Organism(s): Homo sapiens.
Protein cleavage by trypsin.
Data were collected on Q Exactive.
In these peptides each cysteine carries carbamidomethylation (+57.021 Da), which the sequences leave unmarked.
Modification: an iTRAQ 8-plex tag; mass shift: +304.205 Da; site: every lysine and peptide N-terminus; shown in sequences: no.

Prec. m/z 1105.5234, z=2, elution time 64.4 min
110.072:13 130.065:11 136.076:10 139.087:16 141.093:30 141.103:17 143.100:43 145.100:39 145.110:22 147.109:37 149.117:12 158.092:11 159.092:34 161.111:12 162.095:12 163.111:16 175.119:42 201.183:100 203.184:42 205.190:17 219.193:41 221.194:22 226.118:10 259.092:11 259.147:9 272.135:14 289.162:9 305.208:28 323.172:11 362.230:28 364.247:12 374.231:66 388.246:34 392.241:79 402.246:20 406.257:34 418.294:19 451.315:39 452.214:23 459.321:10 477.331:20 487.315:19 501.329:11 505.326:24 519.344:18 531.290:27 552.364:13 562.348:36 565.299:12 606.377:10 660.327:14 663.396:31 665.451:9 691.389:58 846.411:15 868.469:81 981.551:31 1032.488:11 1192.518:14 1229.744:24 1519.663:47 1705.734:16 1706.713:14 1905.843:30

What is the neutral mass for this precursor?
2209.032 Da, calculated as (m/z − 1.00728) × 2.

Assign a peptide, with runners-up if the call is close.
SLGEPTECWWEEINR (confidence 0.99)

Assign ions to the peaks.
175.119: y1, 289.162: y2, 402.246: y3, 531.290: y4, 660.327: y5, 846.411: y6, 1032.488: y7, 1192.518: y8, 1519.663: y11, 1705.734: y13, 392.241: b1, 505.326: b2, 562.348: b3, 691.389: b4, 158.092: y1-NH3, 272.135: y2-NH3, 487.315: b2-H2O, 364.247: a1, 477.331: a2, 663.396: a4, 159.092: imm W

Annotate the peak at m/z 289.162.
m/z 289.162 corresponds to y2, i.e. the last 2 residues (NR), charge 1+.

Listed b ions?
b1, b2, b3 and b4.

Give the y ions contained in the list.
y1, y2, y3, y4, y5, y6, y7, y8, y11 and y13.